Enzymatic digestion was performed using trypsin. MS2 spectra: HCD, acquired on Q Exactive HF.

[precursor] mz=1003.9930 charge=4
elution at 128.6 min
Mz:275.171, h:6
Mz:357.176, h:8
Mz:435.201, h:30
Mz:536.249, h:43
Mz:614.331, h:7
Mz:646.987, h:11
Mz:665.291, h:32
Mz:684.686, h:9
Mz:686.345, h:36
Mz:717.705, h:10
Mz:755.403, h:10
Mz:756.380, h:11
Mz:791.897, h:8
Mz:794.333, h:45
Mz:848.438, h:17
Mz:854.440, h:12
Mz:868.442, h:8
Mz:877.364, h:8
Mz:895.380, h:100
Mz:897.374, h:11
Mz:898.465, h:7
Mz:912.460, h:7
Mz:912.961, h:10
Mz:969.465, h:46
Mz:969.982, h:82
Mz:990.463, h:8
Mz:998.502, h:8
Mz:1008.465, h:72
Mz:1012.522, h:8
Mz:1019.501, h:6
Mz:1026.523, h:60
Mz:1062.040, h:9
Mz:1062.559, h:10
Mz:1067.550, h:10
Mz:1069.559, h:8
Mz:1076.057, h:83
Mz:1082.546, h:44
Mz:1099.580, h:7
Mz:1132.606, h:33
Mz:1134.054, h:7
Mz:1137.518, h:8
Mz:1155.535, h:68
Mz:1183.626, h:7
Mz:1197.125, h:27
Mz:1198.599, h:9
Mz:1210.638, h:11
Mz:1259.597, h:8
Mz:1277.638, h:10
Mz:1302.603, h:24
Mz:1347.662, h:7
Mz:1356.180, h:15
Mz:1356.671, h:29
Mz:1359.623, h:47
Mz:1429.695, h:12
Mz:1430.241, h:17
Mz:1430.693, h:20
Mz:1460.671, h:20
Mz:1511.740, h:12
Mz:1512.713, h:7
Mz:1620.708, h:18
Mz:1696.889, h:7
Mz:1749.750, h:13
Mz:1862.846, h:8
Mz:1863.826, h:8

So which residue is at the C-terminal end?
Lysine, i.e. K.

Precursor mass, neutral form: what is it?
Subtract 1.00728 from the m/z and multiply the result by 4: 4011.943 Da.

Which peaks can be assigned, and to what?
275.171 (y2); 435.201 (y3); 536.249 (y4); 665.291 (y5); 794.333 (y6); 895.380 (y7); 1008.465 (y8); 1155.535 (y9); 1302.603 (y10); 1359.623 (y11); 1460.671 (y12); 1620.708 (y13); 1749.750 (y14); 1862.846 (y15); 686.345 (b6); 854.440 (b8); 969.465 (b9); 1082.546 (b10); 1210.638 (b11); 1511.740 (b13); 756.380 (b13^2); 791.897 (b14^2); 848.438 (b15^2); 912.460 (b17^2); 969.982 (b18^2); 646.987 (b18^3); 1026.523 (b19^2); 684.686 (b19^3); 1076.057 (b20^2); 717.705 (b20^3); 1132.606 (b21^2); 755.403 (b21^3); 1197.125 (b22^2); 1356.180 (b25^2); 1429.695 (b26^2); 877.364 (y7-H2O); 990.463 (y8-H2O); 1137.518 (y9-H2O); 868.442 (b16-NH3^2); 1067.550 (b20-NH3^2); 1347.662 (b25-NH3^2); 357.176 (internal DAIG); 912.961 (b17^2 isotope); 1356.671 (b25^2 isotope)

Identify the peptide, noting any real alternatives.
LTAERDPADLKWDAIGADLVIEC[+57.0215]TGFFLTEETC[+57.0215]QK [99%]